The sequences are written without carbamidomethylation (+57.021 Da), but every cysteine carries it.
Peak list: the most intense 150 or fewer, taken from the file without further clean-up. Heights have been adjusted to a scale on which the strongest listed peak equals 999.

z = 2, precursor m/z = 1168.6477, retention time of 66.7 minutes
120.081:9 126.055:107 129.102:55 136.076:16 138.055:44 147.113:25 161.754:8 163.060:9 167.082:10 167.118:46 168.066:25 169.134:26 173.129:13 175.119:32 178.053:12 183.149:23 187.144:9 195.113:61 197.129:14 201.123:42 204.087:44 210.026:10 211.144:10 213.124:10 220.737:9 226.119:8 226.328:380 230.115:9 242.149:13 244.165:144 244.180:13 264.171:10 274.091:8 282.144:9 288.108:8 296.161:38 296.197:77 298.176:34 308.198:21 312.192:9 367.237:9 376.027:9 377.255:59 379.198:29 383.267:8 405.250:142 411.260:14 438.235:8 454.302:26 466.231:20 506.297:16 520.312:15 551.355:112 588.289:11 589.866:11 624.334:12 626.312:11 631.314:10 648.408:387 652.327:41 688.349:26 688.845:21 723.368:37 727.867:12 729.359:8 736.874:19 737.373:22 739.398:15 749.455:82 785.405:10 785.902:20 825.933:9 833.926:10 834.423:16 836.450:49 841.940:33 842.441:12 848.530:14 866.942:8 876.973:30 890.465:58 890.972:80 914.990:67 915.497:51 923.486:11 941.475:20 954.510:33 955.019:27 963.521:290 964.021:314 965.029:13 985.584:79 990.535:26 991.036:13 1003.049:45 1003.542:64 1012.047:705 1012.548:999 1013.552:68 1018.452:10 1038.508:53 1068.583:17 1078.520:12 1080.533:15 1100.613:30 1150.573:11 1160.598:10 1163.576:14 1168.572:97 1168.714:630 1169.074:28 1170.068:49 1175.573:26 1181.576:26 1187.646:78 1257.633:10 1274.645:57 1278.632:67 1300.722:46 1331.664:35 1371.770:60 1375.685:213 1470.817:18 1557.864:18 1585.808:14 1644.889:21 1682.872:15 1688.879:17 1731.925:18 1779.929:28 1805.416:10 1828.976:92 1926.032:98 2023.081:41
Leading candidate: VTIPPPSSSVAISN(deam)HVTPPPIPK
Estimated confidence: confident, 99%
Modifications: deamidation on N14
Precursor error: +0.9 ppm
Explained intensity: 61%
Cleavages seen: 21 of 22
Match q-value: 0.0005
Protein: Adaptin ear-binding coat-associated protein 1 (Necap1, P69682)
Residues: 195-217
Taxon: Rattus norvegicus
Neutral mass: 2335.281 Da
Order not shown by the fragments: V1-T2
Peak assignments:
1012.548	y20++ M+1
1012.047	y20++
648.408	y6+
964.021	y19++ M+1
963.521	y19++
244.165	y2+
405.250	IPPP internal
551.355	y5+
1926.032	y19+
1828.976	y18+
749.455	y7+
985.584	y9+
1187.646	y11+
296.197	b3-H2O+
914.990	y18++
1003.542	y20-NH3++
195.113	PP internal
1371.770	y13+
129.102	y1-H2O+
915.497	y18++ M+1
167.118	PP-CO internal
1300.722	y12+
1003.049	y20-H2O++
201.123	b2+
2023.081	y20+
296.161	TPP internal
298.176	VTP internal
954.510	y19-H2O++
1100.613	y10+
379.198	PPPS internal
955.019	y19-H2O++ M+1
454.302	y4+
990.535	b20++
147.113	y1+
183.149	IP-CO internal
308.198	IPP internal
1644.889	y16+
466.231	PPPSS internal
785.902	b16-NH3++
1470.817	y14+
1731.925	y17+
1557.864	y15+
1688.879	b17+
1068.583	y21++
848.530	y8+
411.260	b4+
991.036	b20++ M+1
173.129	a2+
211.144	IP internal
312.192	TIP internal
282.144	PPS internal
383.267	a4+

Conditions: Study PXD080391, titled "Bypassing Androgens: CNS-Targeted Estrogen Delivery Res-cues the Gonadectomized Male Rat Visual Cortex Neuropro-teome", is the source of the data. This one is from Rattus norvegicus. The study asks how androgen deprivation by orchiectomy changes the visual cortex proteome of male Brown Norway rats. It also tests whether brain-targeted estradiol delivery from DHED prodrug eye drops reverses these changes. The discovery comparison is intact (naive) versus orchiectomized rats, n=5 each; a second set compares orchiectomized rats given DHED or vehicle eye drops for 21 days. The proteins were cleaved with trypsin. Data acquired on Orbitrap Exploris 480.